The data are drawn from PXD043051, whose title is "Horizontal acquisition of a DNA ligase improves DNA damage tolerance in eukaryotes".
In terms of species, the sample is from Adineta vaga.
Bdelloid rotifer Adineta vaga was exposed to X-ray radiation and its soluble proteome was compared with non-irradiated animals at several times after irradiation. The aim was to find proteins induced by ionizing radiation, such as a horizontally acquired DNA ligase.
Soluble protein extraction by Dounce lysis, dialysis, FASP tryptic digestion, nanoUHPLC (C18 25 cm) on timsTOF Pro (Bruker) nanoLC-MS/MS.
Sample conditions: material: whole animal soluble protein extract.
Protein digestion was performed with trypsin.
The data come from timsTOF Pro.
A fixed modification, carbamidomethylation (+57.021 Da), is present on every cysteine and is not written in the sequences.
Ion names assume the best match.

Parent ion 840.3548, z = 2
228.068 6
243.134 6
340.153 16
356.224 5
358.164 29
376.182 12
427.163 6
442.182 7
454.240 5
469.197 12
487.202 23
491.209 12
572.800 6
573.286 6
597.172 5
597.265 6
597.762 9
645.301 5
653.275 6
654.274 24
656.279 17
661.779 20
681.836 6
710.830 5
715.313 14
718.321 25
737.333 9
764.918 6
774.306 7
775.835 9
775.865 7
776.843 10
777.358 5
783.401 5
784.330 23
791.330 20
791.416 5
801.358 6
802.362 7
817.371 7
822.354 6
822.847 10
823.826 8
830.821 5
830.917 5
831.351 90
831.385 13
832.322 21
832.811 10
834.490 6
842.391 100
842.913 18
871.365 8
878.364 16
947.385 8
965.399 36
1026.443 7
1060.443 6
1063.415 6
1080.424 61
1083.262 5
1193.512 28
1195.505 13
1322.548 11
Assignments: y3 +NDK at 376.18, y4 +D at 491.21, y5 +Y at 654.27, y6 +H at 791.33, y7 +S at 878.36, y8 +S at 965.40, y9 +D at 1080.42, y10 +L at 1193.51, y10(2+) at 597.27, y11 +E at 1322.55, y11(2+) at 661.78, y12(2+) +L at 718.32, y13(2+) +D at 775.84, b3 +EDL at 358.16, b4 +E at 487.20, b6 +LD at 715.31, b7 +S at 802.36, b9 +SH at 1026.44, y6-17 at 774.31, y8-18 at 947.39, y9-17 at 1063.42, y11-17(2+) at 653.28, b3-18 at 340.15, b4-18 at 469.20, b7-18 at 784.33, b8-18 at 871.37, parent-18(2+) at 831.35, internal-LE at 243.13
Likeliest peptide: EDLELDSSHYDNDK
Confidence in the match: 0.99
Mods: none; Precursor mass error: -0.5 ppm; Bond coverage: 11 of 13; Neutral mass: 1678.695 Da; Residues whose order the peaks leave open: N12-K14